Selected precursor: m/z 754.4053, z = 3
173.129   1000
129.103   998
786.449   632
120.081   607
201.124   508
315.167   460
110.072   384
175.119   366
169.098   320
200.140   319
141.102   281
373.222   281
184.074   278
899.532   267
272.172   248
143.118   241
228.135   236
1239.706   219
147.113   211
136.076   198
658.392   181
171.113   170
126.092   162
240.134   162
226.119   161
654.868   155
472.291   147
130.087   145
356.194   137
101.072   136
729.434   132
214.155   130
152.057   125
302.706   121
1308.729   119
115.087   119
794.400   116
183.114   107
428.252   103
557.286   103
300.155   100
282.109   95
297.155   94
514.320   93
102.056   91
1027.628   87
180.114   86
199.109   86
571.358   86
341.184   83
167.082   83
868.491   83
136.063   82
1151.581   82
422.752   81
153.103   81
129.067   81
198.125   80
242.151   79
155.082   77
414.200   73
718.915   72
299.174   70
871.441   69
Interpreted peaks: 173.129 = a2, 786.449 = y8, 201.124 = b2, 315.167 = b3, 175.119 = y1, 373.222 = y3, 899.532 = y9, 143.118 = int LG-CO, 228.135 = y4-NH3²⁺, 1239.706 = y12, 658.392 = y6, 171.113 = int LG, 654.868 = y13-H3PO4²⁺, 472.291 = y4, 356.194 = y3-NH3, 101.072 = int GA-CO, 729.434 = y7, 1308.729 = y13-H3PO4, 183.114 = b2-H2O, 428.252 = b4, 300.155 = int LAD, 297.155 = b3-H2O, 514.320 = y10²⁺, 1027.628 = y10, 199.109 = int PT, 571.358 = y5, 341.184 = int PDK, 868.491 = y17-H3PO4²⁺, 129.067 = int GA, 242.151 = int LGA, 414.200 = int NLAD, 718.915 = y14-H3PO4²⁺, 299.174 = int NLA
Best candidate: SLNLADLKS[Phospho]PDKLGASVVPTR - 99%
Elemental formula: C95H166N27O34P
Error: +5.0 ppm
Share of listed intensity explained: 52%
Source protein: Anucleate primary sterigmata protein B (NCU17239, V5IMM0)
Protein positions: 546-566
Species: Neurospora crassa

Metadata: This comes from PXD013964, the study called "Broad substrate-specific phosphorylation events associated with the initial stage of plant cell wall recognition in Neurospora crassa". The origin of the sample is Neurospora crassa. Sample details: strain: FGSC 2489; genotype: wild type; medium: Vogel's salts, pre-grown on 2% sucrose; treatment: D-galacturonic acid + L-rhamnose; dose: 1 mM each; time: 2 minute; extract: IMAC phosphopeptide enrichment. Enzyme: trypsin. Mass spectrometer used: Q Exactive.